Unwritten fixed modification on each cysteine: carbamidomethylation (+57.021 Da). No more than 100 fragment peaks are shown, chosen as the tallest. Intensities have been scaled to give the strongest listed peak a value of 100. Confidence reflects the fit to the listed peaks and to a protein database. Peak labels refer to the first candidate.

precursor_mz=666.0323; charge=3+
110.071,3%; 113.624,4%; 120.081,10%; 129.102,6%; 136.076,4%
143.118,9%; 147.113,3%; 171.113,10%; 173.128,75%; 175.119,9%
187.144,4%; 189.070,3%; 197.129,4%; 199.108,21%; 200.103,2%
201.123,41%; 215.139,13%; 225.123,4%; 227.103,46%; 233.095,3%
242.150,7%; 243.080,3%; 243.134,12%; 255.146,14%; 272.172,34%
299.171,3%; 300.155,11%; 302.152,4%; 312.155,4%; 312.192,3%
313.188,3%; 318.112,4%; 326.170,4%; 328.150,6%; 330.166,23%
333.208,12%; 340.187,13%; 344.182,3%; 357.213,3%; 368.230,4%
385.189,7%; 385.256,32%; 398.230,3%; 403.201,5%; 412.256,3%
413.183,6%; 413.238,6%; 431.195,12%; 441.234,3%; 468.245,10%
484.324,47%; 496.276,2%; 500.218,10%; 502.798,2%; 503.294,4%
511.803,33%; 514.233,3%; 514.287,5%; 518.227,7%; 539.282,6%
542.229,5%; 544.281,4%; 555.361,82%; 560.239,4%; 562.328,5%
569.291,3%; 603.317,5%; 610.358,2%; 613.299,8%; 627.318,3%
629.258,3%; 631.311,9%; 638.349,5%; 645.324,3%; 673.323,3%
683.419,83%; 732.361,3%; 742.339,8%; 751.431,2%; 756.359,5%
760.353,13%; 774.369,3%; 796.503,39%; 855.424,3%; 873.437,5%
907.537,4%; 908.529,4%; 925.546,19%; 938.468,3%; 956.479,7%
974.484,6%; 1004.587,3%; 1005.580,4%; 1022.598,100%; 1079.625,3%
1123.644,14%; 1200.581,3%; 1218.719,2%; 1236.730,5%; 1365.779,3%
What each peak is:
- 175.119: y1
- 272.172: y2
- 385.256: y3
- 484.324: y4
- 555.361: y5
- 683.419: y6
- 796.503: y7
- 925.546: y8
- 1022.598: y9
- 511.803: y9^2+
- 1123.644: y10
- 562.328: y10^2+
- 1236.730: y11
- 1365.779: y12
- 201.123: b2
- 330.166: b3
- 518.227: b5
- 631.311: b6
- 760.353: b7
- 873.437: b8
- 974.484: b9
- 1200.581: b11
- 255.146: y2-NH3
- 368.230: y3-NH3
- 907.537: y8-H2O
- 1004.587: y9-H2O
- 1005.580: y9-NH3
- 502.798: y9-H2O^2+
- 503.294: y9-NH3^2+
- 1218.719: y11-H2O
- 610.358: y11-NH3^2+
- 312.155: b3-H2O
- 500.218: b5-H2O
- 613.299: b6-H2O
- 742.339: b7-H2O
- 855.424: b8-H2O
- 956.479: b9-H2O
- 173.128: a2
- 603.317: a6
- 732.361: a7
- 143.118: internal-GL-CO
- 171.113: internal-GL
- 187.144: internal-LT-CO
- 189.070: internal-MG
- 197.129: internal-LT-H2O
- 199.108: internal-TP
- 200.103: internal-QA
- 215.139: internal-LT
- 225.123: internal-LE-H2O
- 227.103: internal-PE
- 242.150: internal-IQ
- 243.134: internal-LE
- 299.171: internal-QAV
- 300.155: internal-GLE
- 302.152: internal-MGL
- 312.192: internal-LTP
- 313.188: internal-IQA
- 318.112: internal-EMG
- 326.170: internal-ELT-H2O
- 328.150: internal-TPE
- 340.187: internal-PEI
- 344.182: internal-ELT
- 412.256: internal-IQAV
- 413.238: internal-GLEL
- 431.195: internal-LEMG
- 441.234: internal-ELTP
- 468.245: internal-PEIQ
- 539.282: internal-PEIQA
- 638.349: internal-PEIQAV
Best candidate: SLEMGLELTPEIQAVLPR
Conf.: near certain
Monoisotopic mass: 1995.0711 Da | Precursor mass error: +2.0 ppm | Share of listed intensity explained: 89% | Bonds covered: 15 of 17 | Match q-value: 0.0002 | Stretches of unproven order: S1-L2, M4-G5

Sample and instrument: Digest: trypsin. The peptide ions were fragmented by HCD; the mass spectrometer was Orbitrap Exploris 480.